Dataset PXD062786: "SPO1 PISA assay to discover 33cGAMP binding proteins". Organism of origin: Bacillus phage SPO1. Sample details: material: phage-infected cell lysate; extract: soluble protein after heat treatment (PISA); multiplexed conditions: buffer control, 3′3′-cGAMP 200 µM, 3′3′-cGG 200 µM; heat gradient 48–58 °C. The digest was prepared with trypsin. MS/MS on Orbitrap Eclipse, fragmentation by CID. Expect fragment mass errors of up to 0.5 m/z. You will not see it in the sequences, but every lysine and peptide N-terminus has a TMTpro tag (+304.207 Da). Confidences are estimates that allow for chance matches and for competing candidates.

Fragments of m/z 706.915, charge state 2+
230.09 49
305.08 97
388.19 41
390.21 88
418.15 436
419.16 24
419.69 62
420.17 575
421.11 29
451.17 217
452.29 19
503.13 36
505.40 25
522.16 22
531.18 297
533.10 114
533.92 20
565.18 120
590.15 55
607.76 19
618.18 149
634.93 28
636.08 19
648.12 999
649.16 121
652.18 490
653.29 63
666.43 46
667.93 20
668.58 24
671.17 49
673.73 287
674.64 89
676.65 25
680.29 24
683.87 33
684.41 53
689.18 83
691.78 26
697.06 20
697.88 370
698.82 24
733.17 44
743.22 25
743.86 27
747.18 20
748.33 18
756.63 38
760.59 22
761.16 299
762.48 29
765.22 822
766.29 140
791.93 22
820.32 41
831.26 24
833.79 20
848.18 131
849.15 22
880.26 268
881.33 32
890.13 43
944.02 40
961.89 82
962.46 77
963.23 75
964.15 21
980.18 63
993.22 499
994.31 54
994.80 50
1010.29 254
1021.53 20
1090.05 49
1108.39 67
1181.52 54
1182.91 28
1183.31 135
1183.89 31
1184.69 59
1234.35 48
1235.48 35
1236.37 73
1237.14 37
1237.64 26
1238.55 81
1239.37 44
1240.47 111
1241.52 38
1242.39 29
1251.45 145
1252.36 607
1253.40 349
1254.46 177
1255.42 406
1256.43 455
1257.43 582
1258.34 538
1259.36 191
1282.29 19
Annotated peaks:
mz,ion
451.17,y1
565.18,y2
652.18,y3
765.22,y4
880.26,y5
993.22,y6
420.17,b1
533.10,b2
648.12,b3
761.16,b4
848.18,b5
962.46,b6
747.18,y4-H2O
743.22,b4-H2O
697.88,p-H2O^2+
421.11,b1 M+1
452.29,y1 M+1
533.92,b2 M+1
649.16,b3 M+1
653.29,y3 M+1
766.29,y4 M+1
849.15,b5 M+1
881.33,y5 M+1
994.31,y6 M+1
Candidate sequences: {"DIDISNK": 0.99}
Modifications: only the fixed ones | Formula: C49[13C]14H107N11[15N]4O20 | Share of listed intensity explained: 42% | Bond coverage: 6 of 6 | Order not fixed by the main ion series: none